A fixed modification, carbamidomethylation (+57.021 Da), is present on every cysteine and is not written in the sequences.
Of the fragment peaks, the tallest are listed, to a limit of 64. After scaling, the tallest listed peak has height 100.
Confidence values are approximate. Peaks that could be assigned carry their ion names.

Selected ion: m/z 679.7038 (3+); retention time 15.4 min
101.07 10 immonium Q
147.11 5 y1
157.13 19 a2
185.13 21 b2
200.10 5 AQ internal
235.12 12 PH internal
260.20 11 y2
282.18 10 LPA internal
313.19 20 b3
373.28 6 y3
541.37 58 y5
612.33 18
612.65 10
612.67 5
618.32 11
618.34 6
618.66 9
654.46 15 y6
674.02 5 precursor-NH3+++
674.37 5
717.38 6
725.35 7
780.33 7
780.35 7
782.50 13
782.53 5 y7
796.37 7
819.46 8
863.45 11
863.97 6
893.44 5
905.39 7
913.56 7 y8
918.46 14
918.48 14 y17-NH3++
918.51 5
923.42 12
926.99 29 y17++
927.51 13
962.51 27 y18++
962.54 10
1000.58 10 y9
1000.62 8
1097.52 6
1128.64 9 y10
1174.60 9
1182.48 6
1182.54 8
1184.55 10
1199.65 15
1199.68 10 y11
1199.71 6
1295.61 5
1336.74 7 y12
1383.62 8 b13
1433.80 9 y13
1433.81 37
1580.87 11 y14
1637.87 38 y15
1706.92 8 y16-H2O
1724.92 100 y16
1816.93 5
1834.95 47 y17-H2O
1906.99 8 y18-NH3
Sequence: IAQSGFPHAQSMQLPALIK
Match confidence: 99%
Modified residues: none
Molecular formula: C92H149N25O25S
Theoretical neutral mass: 2036.0877 Da
Precursor mass error: +0.9 ppm
Matched intensity: 63%
Bond coverage: 17 of 18
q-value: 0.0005
Measured neutral mass: 2036.090 Da
Residues whose order the peaks leave open: P15-A16

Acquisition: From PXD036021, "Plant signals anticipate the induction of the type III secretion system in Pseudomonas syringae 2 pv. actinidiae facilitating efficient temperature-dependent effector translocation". The biological material was derived from Pseudomonas syringae. Proteins were proteolysed with trypsin. Acquired on TripleTOF 5600.